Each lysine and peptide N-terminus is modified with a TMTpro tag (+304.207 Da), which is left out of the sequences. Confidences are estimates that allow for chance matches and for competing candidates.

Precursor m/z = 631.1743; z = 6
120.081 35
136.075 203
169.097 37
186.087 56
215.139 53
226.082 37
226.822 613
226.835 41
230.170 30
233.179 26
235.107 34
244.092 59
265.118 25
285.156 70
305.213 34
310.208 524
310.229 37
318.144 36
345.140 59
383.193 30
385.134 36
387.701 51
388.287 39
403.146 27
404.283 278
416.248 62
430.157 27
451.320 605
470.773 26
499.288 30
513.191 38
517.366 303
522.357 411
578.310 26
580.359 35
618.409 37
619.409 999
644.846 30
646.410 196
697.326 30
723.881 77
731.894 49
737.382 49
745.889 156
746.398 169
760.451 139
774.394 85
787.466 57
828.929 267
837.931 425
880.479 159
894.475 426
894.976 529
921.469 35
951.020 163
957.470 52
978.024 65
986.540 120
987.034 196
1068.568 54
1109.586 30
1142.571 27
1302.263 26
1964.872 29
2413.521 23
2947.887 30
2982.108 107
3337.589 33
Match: VLENAEGDRTTPSIIAYTQDGETLVGQPAK
Probability correct: 90%
Other possibilities: -
Error: -0.3 ppm
Bonds covered: 13 of 29
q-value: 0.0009
Observed mass: 3781.002 Da
Order taken from the database: A5-R9, P12-S13, Y17-Q27
Annotation: [(619.409, "y(3)"), (451.320, "y(1)"), (894.976, "b(14)²⁺ 13C"), (310.208, "y(3)²⁺"), (894.475, "b(14)²⁺"), (837.931, "b(13)²⁺"), (522.357, "y(2)"), (517.366, "b(2)"), (404.283, "b(1)"), (828.929, "b(13)-H2O²⁺"), (136.075, "imm Y"), (987.034, "b(16)²⁺ 13C"), (646.410, "b(3)"), (951.020, "b(15)²⁺"), (745.889, "b(11)²⁺"), (760.451, "b(4)"), (986.540, "b(16)²⁺"), (285.156, "internal VGQ"), (978.024, "b(16)-NH3²⁺"), (244.092, "internal EN"), (345.140, "internal TQD"), (787.466, "y(5)-NH3"), (186.087, "internal NA"), (215.139, "internal TL"), (737.382, "b(11)-NH3²⁺"), (618.409, "a(3)"), (226.082, "internal EN-H2O"), (169.097, "internal PA"), (235.107, "internal AY"), (305.213, "tag ion"), (1109.586, "b(18)-H2O²⁺"), (644.846, "b(9)²⁺"), (430.157, "internal QDGE"), (403.146, "internal DGET"), (265.118, "internal YT")]

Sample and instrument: Proteolysis was carried out with trypsin. Instrument for these spectra: Orbitrap Fusion Lumos.